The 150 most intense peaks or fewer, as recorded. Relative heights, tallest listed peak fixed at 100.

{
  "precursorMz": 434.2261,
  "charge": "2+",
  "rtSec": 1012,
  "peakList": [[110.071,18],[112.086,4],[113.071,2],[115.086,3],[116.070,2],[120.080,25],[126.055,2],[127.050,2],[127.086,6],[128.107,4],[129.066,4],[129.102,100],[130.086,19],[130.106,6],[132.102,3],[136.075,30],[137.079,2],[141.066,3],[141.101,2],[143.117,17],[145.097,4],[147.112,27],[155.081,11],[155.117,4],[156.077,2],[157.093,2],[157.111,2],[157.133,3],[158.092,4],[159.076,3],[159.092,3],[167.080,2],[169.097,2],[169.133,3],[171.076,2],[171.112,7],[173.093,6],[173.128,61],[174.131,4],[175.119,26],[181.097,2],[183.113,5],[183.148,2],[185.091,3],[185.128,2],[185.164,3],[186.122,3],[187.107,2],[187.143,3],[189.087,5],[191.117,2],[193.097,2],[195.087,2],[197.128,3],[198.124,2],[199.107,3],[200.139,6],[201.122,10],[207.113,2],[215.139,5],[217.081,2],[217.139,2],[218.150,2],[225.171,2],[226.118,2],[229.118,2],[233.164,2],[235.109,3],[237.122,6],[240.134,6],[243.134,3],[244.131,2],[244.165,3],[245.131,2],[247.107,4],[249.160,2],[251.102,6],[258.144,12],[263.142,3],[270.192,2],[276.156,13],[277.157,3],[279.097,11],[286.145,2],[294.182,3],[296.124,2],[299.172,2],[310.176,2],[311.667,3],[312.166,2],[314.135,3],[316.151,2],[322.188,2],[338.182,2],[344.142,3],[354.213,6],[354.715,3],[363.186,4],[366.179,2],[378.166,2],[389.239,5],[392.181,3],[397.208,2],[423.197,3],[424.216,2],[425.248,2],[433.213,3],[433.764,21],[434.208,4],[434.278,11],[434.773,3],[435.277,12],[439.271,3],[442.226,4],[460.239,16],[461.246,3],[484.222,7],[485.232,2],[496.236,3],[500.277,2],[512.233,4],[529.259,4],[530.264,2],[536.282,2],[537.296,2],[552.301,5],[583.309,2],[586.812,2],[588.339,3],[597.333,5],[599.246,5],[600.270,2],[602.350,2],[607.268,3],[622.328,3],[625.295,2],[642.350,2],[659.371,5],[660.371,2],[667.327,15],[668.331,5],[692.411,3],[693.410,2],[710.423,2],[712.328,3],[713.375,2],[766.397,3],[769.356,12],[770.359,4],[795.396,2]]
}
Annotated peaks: 147.112 is y1, 276.156 is y2, 389.239 is y3, 552.301 is y4, 667.327 is y5, 766.397 is y6, 201.122 is b2, 316.151 is b3, 129.102 is y1-H2O, 130.086 is y1-NH3, 258.144 is y2-H2O, 183.113 is b2-H2O, 173.128 is a2, 378.166 is VDY internal, 392.181 is DYI internal, 136.075 is immonium Y, 130.106 is y1-H2O iso1, 137.079 is immonium Y iso1, 174.131 is a2 iso1, 277.157 is y2 iso1, 668.331 is y5 iso1
Suggested sequence: TVDYIEK
Match confidence: very high, 98%
Modifications: none
Chemical formula: C39H62N8O14
Calculated mass: 866.4385 Da
Precursor error: -1.0 ppm
Intensity explained: 39%
Measured neutral mass: 866.438 Da

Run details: The sample: organism: human gut metagenome; material: feces (ex vivo cultured gut microbiota). Protease for the digest: trypsin. Fragment spectra were generated by HCD and measured on Orbitrap Exploris 480.